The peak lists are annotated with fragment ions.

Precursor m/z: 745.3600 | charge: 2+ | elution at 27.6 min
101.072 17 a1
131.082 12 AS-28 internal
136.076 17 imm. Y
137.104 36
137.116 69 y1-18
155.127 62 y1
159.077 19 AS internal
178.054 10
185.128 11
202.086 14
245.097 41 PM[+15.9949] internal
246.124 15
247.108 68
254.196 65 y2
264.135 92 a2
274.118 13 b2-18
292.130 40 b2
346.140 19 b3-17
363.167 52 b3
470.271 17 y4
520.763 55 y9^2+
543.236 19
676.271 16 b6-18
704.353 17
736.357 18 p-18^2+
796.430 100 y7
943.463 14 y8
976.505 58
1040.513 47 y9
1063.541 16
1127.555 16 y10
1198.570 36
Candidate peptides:
1. QYASPM[+15.9949]PTQTDVK[+8.0142], 99%
Modifications: oxidation on M6 and a heavy SILAC label on K13; Monoisotopic mass: 1488.7010 Da; Backbone bonds with an ion: 8 of 12; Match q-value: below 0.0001; Source protein: EH domain-binding protein 1 (EHBP1, Q8NDI1); Residues: 123-135; Residues whose order the peaks leave open: Q1-Y2, P7-Q9, T10-D11

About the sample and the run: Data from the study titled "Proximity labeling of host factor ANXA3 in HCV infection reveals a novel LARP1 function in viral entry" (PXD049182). Sample conditions: organism: Homo sapiens; hepatitis C virus; strain: Huh7.5; material: cell lysate streptavidin pull-down; extract: biotinylated proteins, streptavidin enrichment, in-gel trypsin digest. The sample was digested using trypsin. The instrument in this experiment was Q Exactive; ions were fragmented by HCD.